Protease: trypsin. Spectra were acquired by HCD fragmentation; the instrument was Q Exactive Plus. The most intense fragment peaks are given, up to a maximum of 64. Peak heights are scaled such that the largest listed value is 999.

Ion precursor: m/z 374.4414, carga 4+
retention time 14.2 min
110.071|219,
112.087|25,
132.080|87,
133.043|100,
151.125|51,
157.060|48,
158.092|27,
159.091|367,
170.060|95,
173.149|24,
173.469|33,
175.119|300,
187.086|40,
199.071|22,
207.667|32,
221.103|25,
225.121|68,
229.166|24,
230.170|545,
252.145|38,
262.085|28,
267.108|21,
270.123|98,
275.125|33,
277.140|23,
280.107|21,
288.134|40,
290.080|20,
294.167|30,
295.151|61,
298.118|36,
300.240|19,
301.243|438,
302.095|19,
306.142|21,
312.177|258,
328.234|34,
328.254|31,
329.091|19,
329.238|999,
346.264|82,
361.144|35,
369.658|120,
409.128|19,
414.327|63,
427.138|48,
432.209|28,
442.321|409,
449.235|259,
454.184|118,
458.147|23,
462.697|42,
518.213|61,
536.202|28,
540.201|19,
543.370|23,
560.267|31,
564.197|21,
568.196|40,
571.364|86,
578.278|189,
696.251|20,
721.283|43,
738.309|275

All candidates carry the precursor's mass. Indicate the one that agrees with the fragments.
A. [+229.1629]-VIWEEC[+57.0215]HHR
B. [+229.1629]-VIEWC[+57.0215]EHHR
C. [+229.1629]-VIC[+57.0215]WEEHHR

Select B ([+229.1629]-VIEWC[+57.0215]EHHR). Tally of matched b and y ions: 8 for A, 11 for B and 7 for C.

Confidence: 99%
Fragment matches: 329.238 [b1], 230.170 [intact tag], 301.243 [a1], 442.321 [b2], 159.091 [W immonium], 175.119 [y1], 738.309 [y5], 449.235 [y3], 312.177 [y2], 110.071 [H immonium], 578.278 [y4], 369.658 [y5²⁺], 454.184 [y6-NH3²⁺], 133.043 [C(cam) immonium], 571.364 [b3], 225.121 [y3²⁺], 414.327 [a2], 518.213 [y7-H2O²⁺], 295.151 [y2-NH3], 427.138 [C[+57.0215]EH internal], 721.283 [y5-NH3], 462.697 [y6²⁺], 361.144 [y5-NH3²⁺], 275.125 [HH internal], 560.267 [y4-H2O], 294.167 [y2-H2O], 432.209 [y3-NH3], 262.085 [C[+57.0215]E-CO internal], 158.092 [y1-NH3], 112.087 [R-NH3 immonium], 543.370 [a3], 564.197 [C[+57.0215]EHH internal], 267.108 [EH internal], 290.080 [C[+57.0215]E internal], 409.128 [C[+57.0215]EH-H2O internal]